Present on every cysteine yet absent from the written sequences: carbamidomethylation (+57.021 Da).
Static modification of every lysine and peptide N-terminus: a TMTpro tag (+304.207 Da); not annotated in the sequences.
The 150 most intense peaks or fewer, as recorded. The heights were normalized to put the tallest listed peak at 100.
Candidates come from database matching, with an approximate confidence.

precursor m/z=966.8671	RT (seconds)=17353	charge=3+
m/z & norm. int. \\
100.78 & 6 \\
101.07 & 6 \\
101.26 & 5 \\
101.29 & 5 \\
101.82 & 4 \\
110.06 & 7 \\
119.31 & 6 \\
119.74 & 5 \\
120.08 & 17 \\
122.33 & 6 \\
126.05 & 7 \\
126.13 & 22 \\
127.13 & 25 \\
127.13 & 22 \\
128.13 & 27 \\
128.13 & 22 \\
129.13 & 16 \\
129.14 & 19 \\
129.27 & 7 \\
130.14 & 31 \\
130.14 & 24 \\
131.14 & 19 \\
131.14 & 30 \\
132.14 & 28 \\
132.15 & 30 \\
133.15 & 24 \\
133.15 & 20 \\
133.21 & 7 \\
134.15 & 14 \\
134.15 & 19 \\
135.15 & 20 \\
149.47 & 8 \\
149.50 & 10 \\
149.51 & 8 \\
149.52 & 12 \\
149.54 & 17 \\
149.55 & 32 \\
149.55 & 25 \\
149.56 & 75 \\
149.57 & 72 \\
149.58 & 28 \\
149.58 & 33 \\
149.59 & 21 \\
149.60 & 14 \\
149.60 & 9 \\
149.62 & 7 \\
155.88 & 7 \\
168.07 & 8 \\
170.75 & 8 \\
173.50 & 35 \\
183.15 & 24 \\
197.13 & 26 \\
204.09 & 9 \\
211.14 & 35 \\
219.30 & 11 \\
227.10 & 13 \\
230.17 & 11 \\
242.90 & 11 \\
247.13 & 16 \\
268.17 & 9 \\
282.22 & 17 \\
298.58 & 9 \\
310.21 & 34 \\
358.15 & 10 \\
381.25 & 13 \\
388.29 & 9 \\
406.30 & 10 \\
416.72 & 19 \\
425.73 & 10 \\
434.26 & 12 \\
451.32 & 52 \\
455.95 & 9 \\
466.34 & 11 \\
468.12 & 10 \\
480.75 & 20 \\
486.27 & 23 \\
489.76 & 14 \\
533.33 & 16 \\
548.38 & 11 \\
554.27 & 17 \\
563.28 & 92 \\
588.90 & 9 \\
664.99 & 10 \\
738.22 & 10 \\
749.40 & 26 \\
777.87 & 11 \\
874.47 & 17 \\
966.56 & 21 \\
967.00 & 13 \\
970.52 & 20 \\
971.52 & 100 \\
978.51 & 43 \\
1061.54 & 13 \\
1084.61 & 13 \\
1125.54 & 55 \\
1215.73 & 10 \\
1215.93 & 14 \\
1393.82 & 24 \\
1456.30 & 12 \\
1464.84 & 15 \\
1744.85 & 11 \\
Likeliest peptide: EVTDTQM[Oxidation]PLVAPVILPEMYK
Est. probability: 99%
Formula: C119[13C]14H218N24[15N]4O38S2; Calculated mass: 2897.5779 Da; Precursor error: +0.5 ppm; Backbone bonds with an ion: 11 of 19; From protein: Importin-9 (Ipo9, Q91YE6); Residues: 176-195; Taxon: Mus musculus; Observed mass: 2897.579 Da
Fragment matches: 451.32 y(1) +K, 874.47 y(4) +EMY, 971.52 y(5) +P, 486.27 y(5)++, 1084.61 y(6) +L, 1393.82 y(9) +PVI, 1464.84 y(10) +A, 434.26 b(1) +E, 533.33 b(2) +V, 749.40 b(4) +TD, 978.51 b(6) +TQ, 1125.54 b(7) +M[Oxidation], 1061.54 b(7)-CH4SO, 268.17 int(VAP), 310.21 int(PLV), 358.15 int(PEM), 381.25 int(PLVA), 101.07 Q immonium, 126.13 reporter ion, 127.13 reporter ion, 127.13 reporter ion, 128.13 reporter ion, 128.13 reporter ion, 129.13 reporter ion, 129.14 reporter ion, 130.14 reporter ion, 130.14 reporter ion, 131.14 reporter ion, 131.14 reporter ion, 132.14 reporter ion, 132.15 reporter ion, 133.15 reporter ion, 133.15 reporter ion, 134.15 reporter ion, 134.15 reporter ion, 135.15 reporter ion

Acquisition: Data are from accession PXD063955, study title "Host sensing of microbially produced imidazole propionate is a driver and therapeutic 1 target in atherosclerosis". The sample was prepared from Mus musculus. Protease used: trypsin. Mass spectrometer: Orbitrap Fusion. Fragmentation method: HCD.